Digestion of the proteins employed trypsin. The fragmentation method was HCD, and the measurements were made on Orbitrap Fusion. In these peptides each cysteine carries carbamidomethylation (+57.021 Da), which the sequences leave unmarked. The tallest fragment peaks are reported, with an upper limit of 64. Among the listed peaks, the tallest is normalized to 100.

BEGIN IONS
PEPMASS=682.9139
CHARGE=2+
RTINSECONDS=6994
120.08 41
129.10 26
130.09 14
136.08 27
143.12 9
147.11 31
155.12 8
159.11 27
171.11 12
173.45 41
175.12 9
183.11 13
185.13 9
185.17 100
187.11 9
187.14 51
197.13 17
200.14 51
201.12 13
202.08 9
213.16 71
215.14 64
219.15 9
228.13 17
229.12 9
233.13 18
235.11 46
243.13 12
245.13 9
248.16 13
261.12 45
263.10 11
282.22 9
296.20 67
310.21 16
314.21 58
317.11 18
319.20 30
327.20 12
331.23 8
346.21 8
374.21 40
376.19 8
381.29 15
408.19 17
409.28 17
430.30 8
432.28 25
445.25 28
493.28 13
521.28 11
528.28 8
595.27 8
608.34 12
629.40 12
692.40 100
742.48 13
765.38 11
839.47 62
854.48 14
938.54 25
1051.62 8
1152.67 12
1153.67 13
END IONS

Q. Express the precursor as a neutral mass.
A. M = (m/z − 1.00728) × 2 = 1363.813 Da.

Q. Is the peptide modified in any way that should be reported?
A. No modification to report.

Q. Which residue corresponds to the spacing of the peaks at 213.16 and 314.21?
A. Gap: 101.05 | Match: threonine (T) | Residue mass: 101.05

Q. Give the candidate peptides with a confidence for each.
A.
1. VLTLVFPYIATK: 0.99

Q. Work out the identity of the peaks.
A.
147.11  y1+
248.16  y2+
319.20  y3+
432.28  y4+
692.40  y6+
839.47  y7+
938.54  y8+
1051.62  y9+
1152.67  y10+
213.16  b2+
314.21  b3+
129.10  y1-H2O+
130.09  y1-NH3+
296.20  b3-H2O+
409.28  b4-H2O+
185.17  a2+
185.13  IA internal
187.14  LT-CO internal
197.13  LT-H2O internal
215.14  LT internal
233.13  PY-CO internal
245.13  FP internal
261.12  PY internal
374.21  PYI internal
408.19  FPY internal
445.25  PYIA internal
521.28  FPYI internal
120.08  Imm-F
136.08  Imm-Y
1153.67  y10+ iso1

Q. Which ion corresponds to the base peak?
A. mz=692.40; ion=y6+; description=the last 6 residues (PYIATK), charge 1+

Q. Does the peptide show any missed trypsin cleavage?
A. Count: 0.